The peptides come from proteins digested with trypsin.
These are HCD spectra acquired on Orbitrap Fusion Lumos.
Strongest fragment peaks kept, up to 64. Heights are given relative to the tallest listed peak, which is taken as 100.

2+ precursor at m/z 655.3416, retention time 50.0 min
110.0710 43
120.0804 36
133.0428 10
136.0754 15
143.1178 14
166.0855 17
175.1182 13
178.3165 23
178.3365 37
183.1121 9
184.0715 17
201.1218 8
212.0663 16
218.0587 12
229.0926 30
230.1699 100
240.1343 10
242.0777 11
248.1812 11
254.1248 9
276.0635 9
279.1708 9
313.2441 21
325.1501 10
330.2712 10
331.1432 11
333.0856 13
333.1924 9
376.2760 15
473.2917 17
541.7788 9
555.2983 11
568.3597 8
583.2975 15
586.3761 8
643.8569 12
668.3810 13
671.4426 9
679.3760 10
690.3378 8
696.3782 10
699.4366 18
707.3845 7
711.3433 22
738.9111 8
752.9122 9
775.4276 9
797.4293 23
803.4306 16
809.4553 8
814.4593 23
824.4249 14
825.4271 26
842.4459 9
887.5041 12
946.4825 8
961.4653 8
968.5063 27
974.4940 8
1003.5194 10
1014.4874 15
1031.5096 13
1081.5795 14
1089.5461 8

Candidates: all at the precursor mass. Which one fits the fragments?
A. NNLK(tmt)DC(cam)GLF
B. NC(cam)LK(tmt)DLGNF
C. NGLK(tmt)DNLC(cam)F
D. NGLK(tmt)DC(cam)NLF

Best fit: A
Matched b and y ions stand at 9 for A, 1 for B, 1 for C and 3 for D.

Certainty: 99%
Annotated peaks: {"immonium F": 120.0804, "immonium C(cam)": 133.0428, "y1": 166.0855, "b2-NH3": 212.0663, "b2": 229.0926, "intact tag": 230.1699, "y2": 279.1708, "b3-NH3": 325.1501, "int(C(cam)GL)": 331.1432, "int(DC(cam)G)": 333.0856, "int(LK(tmt)D)": 586.3761, "a4": 671.4426, "int(K(tmt)DC(cam)G)": 690.3378, "b4": 699.4366, "b5-NH3": 797.4293, "b5": 814.4593, "y6": 968.5063, "b6": 974.4940, "a7": 1003.5194, "b7-NH3": 1014.4874, "b7": 1031.5096, "y7": 1081.5795}